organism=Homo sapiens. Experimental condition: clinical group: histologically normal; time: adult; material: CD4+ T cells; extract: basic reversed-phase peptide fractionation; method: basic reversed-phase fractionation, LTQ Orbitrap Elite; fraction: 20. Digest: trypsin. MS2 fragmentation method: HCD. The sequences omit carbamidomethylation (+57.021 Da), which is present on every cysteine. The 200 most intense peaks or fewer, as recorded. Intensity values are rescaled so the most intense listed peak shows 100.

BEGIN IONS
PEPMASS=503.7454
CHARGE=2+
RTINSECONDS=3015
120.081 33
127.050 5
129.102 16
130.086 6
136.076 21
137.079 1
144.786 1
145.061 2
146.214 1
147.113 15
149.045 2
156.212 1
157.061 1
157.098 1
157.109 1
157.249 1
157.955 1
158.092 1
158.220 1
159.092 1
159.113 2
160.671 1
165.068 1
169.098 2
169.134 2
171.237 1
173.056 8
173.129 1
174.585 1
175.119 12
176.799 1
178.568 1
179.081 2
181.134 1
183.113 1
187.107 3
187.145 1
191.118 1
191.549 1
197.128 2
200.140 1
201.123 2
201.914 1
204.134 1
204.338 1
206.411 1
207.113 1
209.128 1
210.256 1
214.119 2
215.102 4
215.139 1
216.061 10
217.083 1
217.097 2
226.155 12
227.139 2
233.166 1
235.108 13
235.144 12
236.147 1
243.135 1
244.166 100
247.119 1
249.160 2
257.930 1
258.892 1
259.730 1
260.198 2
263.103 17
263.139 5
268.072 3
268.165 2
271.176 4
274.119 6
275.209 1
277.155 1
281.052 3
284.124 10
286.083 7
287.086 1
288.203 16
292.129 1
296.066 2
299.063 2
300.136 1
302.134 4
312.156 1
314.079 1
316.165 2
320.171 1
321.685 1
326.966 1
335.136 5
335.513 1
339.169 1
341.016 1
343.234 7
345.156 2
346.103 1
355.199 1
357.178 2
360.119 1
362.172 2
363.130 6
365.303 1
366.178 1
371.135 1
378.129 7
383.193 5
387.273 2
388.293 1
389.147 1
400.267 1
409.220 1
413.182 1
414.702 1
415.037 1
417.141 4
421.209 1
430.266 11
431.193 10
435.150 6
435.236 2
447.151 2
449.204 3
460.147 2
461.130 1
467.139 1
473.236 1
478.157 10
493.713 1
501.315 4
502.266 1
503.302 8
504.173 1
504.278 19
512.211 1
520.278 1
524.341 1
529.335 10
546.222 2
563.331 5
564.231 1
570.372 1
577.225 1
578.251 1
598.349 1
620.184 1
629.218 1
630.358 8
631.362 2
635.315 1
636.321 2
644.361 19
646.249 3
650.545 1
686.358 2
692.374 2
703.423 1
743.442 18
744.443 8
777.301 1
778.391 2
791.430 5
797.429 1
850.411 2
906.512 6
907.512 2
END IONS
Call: [Carbamyl]-GDFDVSVPK
Estimated probability: 99%
Modifications: carbamylation on the N-terminus | Elemental formula: C44H67N11O16 | Monoisotopic mass: 1005.4767 Da | Precursor mass error: -0.5 ppm | Share of listed intensity explained: 51% | Bond coverage: 7 of 8
Annotation: 147.113: y1, 244.166: y2, 343.234: y3, 430.266: y4, 529.335: y5, 644.361: y6, 791.430: y7, 216.061: b2, 363.130: b3, 478.157: b4, 577.225: b5, 129.102: y1-H2O, 130.086: y1-NH3, 226.155: y2-H2O, 227.139: y2-NH3, 460.147: b4-H2O, 646.249: b6-H2O, 335.136: a3, 159.113: int VS-CO, 169.098: int VS-H2O, 169.134: int VP-CO, 187.107: int VS, 197.128: int VP, 215.102: int DV, 235.108: int DF-CO, 263.103: int DF, 284.124: int DVS-H2O, 302.134: int DVS, 362.172: int FDV, 378.129: int DFD, 449.204: int FDVS, 120.081: imm F